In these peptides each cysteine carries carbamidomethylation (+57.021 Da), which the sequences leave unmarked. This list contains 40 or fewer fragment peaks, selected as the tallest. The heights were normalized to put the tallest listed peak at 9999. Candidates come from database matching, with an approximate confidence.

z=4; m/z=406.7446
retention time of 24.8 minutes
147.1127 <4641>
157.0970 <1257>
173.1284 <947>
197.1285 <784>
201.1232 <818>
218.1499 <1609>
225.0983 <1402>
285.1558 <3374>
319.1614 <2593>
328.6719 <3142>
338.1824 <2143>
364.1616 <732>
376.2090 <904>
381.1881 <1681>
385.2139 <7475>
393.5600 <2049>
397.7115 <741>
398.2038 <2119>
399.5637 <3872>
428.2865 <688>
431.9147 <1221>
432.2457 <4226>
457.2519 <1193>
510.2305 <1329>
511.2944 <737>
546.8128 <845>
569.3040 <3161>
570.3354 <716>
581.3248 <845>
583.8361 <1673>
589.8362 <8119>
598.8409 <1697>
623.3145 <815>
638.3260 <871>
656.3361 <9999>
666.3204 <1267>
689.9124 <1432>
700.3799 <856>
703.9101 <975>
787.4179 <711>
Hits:
* ARHRRTLFASPLAK 0.90
Modifications: none
Chemical formula: C72H122N26O17
Mass error: +0.7 ppm
Intensity explained: 31%
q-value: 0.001
Protein match: Nuclear envelope pore membrane protein POM 121 (POM121, Q96HA1)
Species: Homo sapiens
Neutral mass: 1622.949 Da
Stretches of unproven order: A1-S10
Peak identities: 147.1127 -> y1 | 201.1232 -> y2-NH3 | 218.1499 -> y2 | 399.5637 -> b10+++ | 428.2865 -> y4 | 431.9147 -> b11+++ | 511.2944 -> b8-NH3++ | 546.8128 -> b9-NH3++ | 589.8362 -> b10-H2O++ | 598.8409 -> b10++ | 689.9124 -> y12-H2O++ | 703.9101 -> b12++

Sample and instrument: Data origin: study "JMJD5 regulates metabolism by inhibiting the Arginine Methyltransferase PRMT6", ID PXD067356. Species listed for the study: Homo sapiens and Mus musculus. Cleaved with trypsin. MS/MS on Orbitrap Fusion Lumos, fragmentation by HCD.